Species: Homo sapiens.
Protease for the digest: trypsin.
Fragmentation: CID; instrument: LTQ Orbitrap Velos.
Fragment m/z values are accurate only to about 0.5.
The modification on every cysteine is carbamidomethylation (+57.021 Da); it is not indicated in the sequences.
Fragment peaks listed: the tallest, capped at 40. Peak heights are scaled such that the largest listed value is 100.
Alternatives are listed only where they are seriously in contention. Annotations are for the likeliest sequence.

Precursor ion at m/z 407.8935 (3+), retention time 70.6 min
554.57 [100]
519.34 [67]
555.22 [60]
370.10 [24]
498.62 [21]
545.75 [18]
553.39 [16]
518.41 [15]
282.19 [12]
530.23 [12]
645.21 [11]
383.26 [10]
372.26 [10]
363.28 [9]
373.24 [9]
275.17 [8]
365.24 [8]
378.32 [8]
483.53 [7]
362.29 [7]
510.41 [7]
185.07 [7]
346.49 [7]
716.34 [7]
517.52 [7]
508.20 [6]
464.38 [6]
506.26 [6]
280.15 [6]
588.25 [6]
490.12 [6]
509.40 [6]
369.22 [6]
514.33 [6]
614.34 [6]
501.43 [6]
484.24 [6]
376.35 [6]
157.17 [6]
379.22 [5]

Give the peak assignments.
{"554.57": "y10++", "519.34": "y9++ or b10++", "370.10": "y10+++", "545.75": "y10-H2O++", "282.19": "y2", "530.23": "y4", "645.21": "y5", "383.26": "y3", "716.34": "y6", "506.26": "b5", "157.17": "a2"}

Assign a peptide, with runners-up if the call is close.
{"IAAHLADFTPR(+10)": "confident, 99%"}

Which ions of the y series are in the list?
y2, y3, y4, y5, y6 and y10.

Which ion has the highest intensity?
m/z 554.57, ion y10++, the last 10 residues (AAHLADFTPR), charge 2+.

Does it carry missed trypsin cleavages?
It has none.